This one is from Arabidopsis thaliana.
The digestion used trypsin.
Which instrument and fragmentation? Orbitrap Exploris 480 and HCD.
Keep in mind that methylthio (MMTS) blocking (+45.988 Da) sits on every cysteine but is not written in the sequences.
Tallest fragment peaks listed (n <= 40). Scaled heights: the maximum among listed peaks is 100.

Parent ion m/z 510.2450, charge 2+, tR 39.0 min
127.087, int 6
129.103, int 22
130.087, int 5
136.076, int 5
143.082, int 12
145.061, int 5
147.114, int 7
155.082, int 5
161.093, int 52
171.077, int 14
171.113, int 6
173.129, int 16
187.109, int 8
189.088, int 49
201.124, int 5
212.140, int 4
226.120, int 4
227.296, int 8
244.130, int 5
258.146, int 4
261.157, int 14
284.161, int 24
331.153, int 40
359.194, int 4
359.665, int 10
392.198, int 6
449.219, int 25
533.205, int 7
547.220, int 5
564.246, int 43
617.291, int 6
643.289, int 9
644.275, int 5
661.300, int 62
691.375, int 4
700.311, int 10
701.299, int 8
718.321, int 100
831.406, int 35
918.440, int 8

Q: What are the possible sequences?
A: {"TSLGPN[Deamidated]GMNK": "98%"}

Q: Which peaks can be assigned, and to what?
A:
m/z 718.321: y7
m/z 661.300: y6
m/z 161.093: a2
m/z 189.088: b2
m/z 564.246: y5
m/z 331.153: y6(2+)
m/z 831.406: y8
m/z 449.219: y4
m/z 284.161: b3-H2O
m/z 129.103: y1-H2O
m/z 173.129: internal SL-CO
m/z 261.157: y2
m/z 171.077: b2-H2O
m/z 359.665: y7(2+)
m/z 701.299: y7-NH3
m/z 918.440: y9
m/z 147.114: y1
m/z 171.113: internal LG
m/z 127.087: internal GP-CO
m/z 392.198: y3
m/z 644.275: y6-NH3
m/z 130.087: y1-NH3
m/z 201.124: internal SL
m/z 155.082: internal GP
m/z 547.220: y5-NH3
m/z 244.130: y2-NH3
m/z 359.194: b4
m/z 258.146: internal SLG

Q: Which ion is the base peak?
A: m/z 718.321 is labelled y7, which refers to the last 7 residues (GPNGMNK), charge 1+.

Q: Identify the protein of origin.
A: T-complex protein 1 subunit theta (CCT8, Q94K05), residues 45 to 54.

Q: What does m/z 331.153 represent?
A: You are looking at y6(2+) at m/z 331.153, which corresponds to the last 6 residues (PNGMNK), charge 2+.